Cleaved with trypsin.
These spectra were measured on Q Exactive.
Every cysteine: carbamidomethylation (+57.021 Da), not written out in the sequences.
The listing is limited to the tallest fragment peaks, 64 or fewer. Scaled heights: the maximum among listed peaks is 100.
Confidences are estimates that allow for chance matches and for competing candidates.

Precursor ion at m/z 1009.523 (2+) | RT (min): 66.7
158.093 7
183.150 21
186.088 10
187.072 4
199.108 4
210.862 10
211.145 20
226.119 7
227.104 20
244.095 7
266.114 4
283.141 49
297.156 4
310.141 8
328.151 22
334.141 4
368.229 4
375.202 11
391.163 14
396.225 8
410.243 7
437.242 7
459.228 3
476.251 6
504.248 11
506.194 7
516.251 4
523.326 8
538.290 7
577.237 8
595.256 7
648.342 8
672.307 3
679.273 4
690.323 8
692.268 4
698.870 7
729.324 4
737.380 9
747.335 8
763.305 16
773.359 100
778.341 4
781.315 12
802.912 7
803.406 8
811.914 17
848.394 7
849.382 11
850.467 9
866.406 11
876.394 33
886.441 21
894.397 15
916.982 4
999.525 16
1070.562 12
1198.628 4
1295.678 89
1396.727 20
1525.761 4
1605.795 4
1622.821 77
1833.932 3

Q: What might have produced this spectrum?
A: NAPLPETPQALIPWDEAR
Assignment confidence: 99%

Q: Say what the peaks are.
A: 158.093: a2; 183.150: internal PL-CO; 186.088: b2; 199.108: internal TP; 211.145: internal PL; 226.119: internal PQ; 227.104: internal PE; 266.114: b3-NH3; 283.141: b3; 297.156: internal PQA; 310.141: internal PET-H2O; 328.151: internal PET; 368.229: a4; 375.202: y3; 396.225: b4; 410.243: internal PQAL; 437.242: internal PLPE; 476.251: b5-NH3; 523.326: internal PQALI; 538.290: internal PLPET; 648.342: y11++; 698.870: y12++; 773.359: y6; 802.912: y14-H2O++; 803.406: y14-H2O++ 13C; 811.914: y14++; 886.441: y7; 916.982: y16++; 999.525: y8; 1070.562: y9; 1198.628: y10; 1295.678: y11; 1396.727: y12; 1525.761: y13; 1605.795: y14-NH3; 1622.821: y14

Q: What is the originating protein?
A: PepF, oligoendopeptidase F (pepF, Q57A02), residues 327 to 344.